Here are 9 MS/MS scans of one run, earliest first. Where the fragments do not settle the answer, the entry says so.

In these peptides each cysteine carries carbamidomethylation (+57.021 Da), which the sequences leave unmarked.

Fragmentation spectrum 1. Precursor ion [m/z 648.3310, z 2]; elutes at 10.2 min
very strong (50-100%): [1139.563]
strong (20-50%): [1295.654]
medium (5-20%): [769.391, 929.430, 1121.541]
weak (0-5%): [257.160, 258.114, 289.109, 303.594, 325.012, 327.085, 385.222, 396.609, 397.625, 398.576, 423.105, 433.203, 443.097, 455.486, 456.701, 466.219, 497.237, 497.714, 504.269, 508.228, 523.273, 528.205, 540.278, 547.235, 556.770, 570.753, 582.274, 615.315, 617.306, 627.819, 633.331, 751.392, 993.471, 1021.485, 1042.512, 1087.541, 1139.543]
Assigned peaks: 1139.543 [y9], 385.222 [b3 +RDL], 1121.541 [b9], 497.237 [b4-NH3], 1295.654 [precursor]
Match: RDLEKVCGYR
Confidence: 0.45
Competing matches: -

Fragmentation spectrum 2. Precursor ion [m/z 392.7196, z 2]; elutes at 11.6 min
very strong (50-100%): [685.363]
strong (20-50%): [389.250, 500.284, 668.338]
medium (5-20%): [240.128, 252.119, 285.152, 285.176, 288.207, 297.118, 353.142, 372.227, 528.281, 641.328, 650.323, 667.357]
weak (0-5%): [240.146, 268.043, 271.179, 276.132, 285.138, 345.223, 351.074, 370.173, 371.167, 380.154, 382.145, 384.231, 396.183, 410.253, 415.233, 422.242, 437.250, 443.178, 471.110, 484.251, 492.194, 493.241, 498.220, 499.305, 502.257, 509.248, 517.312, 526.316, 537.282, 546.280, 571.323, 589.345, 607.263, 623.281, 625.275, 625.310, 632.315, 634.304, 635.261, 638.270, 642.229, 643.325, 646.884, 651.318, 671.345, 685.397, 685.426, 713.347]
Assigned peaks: nothing assigned
Match: unassigned

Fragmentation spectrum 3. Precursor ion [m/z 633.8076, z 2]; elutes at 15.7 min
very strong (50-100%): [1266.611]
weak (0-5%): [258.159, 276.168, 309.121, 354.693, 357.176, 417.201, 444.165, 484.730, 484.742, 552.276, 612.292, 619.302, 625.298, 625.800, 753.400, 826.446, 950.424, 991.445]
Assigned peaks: 276.168 [y2 +TR], 552.276 [y4 +FE], 354.693 [y5 2+ +R], 357.176 [b4], 991.445 [b9], 950.424 [y8-NH3], 625.298 [precursor-NH3 2+], 1266.611 [precursor], 625.800 [precursor-NH3 2+ isotope]
Match: GIEGSDRFETR
Confidence: 0.90
Competing matches: -
Intensity explained: 90% | Backbone bonds with an ion: 4 of 10 | Order not shown by the fragments: G1-G4, S5-D6, F8-E9, T10-R11

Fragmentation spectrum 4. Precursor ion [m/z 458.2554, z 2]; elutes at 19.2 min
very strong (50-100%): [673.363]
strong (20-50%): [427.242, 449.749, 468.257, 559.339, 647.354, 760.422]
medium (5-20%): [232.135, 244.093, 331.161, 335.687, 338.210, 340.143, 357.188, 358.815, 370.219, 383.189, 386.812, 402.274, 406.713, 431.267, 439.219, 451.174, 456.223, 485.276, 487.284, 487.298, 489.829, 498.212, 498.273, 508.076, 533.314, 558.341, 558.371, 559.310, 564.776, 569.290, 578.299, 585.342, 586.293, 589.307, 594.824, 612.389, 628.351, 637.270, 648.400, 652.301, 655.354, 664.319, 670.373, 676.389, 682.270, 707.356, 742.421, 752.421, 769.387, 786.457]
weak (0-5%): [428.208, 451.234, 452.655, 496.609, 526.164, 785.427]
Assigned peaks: nothing assigned
Match: unidentified

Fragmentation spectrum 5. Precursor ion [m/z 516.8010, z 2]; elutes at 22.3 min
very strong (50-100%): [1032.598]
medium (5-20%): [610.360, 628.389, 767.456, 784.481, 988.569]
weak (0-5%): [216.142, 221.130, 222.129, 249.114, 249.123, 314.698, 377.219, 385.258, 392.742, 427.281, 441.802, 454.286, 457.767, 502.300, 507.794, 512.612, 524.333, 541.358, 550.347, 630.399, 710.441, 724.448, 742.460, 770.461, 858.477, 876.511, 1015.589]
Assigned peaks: nothing assigned
Match: unidentified

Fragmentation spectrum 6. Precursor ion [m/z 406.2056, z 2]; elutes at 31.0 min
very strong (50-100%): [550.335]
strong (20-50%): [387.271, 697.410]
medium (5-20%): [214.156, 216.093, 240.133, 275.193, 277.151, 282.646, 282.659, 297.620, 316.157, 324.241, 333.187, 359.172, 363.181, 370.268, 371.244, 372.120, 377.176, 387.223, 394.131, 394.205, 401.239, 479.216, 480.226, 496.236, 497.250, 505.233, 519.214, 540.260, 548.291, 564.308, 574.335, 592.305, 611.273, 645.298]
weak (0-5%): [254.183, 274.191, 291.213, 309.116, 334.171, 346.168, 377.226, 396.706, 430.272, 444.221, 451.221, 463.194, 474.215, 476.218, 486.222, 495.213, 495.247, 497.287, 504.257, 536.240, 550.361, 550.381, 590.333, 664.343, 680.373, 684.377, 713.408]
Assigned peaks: nothing assigned
Match: no peptide assigned

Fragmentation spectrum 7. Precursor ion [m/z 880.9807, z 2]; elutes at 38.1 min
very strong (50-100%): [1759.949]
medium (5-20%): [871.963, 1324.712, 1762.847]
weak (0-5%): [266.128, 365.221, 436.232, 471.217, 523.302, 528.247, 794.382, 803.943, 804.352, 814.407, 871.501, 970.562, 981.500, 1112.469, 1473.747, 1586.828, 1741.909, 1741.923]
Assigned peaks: nothing assigned
Match: unidentified

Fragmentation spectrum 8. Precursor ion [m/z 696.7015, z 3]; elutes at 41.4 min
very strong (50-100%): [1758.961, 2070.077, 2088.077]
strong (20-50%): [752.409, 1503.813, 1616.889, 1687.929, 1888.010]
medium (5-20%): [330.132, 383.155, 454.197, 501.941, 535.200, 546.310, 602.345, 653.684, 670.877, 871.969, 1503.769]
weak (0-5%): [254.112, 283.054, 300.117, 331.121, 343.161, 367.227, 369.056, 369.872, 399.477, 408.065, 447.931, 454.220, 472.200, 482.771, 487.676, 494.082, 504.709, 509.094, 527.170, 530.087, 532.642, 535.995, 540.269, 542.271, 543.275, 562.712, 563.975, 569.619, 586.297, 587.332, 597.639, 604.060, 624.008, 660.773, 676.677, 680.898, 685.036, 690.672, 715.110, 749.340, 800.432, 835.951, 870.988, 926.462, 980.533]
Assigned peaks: nothing assigned
Match: not identified

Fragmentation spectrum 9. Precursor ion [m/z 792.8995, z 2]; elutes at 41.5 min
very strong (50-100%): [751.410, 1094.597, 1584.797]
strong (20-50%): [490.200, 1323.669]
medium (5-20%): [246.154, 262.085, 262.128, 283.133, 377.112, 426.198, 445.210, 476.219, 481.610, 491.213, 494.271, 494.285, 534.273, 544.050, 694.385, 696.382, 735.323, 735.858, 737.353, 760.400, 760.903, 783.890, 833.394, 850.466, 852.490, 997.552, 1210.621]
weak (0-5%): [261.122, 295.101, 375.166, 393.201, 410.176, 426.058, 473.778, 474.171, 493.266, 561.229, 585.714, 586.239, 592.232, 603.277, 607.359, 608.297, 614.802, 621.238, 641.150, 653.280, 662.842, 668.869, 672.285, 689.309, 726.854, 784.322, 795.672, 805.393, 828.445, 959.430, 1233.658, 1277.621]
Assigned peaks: nothing assigned
Match: not identified
Some peaks fit a peptide that may have been co-isolated: IM(+15.99)NDPFVGSLTFAR, 2+, precursor 792.40. Ions: 246.154 [y2], 490.200 [b4], 494.271 [y4], 607.359 [y5], 694.385 [y6], 751.410 [y7], 997.552 [y9], 1094.597 [y10], 1323.669 [y12]

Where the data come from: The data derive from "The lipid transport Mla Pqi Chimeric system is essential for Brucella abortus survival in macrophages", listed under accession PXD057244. The sample comes from Brucella abortus. Digestion protease: trypsin. Note that the instrument was timsTOF Pro.